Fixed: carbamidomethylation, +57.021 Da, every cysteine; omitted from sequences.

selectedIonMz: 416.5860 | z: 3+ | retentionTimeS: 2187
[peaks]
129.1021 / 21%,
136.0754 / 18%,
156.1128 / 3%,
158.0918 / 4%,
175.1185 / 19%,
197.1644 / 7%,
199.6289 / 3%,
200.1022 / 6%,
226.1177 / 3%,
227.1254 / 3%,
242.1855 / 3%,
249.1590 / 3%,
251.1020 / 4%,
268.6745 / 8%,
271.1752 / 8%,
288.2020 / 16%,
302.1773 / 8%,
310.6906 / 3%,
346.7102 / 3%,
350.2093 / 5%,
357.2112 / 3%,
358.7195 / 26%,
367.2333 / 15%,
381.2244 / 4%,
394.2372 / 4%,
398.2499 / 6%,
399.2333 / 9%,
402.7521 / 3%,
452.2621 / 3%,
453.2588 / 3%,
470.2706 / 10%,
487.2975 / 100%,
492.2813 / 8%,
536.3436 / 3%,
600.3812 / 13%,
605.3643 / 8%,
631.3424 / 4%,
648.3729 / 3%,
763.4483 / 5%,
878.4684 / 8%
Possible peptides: {"KLKDYLAQIR": 0.99}
Modified residues: none
Chemical formula: C57H98N16O15
Calculated monoisotopic mass: 1246.7398 Da
Residues whose order the peaks leave open: K1-L2, A7-Q8
Fragment annotation:
175.1185 y1 +R
288.2020 y2 +I
487.2975 y4 +AQ
600.3812 y5 +L
763.4483 y6 +Y
878.4684 y7 +D
242.1855 b2 +KL
648.3729 b5 +KDY
158.0918 y1-NH3
271.1752 y2-NH3
398.2499 y3-H2O
399.2333 y3-NH3
470.2706 y4-NH3
631.3424 b5-NH3
200.1022 internal AQ
357.2112 internal LKD
136.0754 immonium Y

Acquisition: The biological source of the sample is Homo sapiens. Method used for fragmentation: HCD.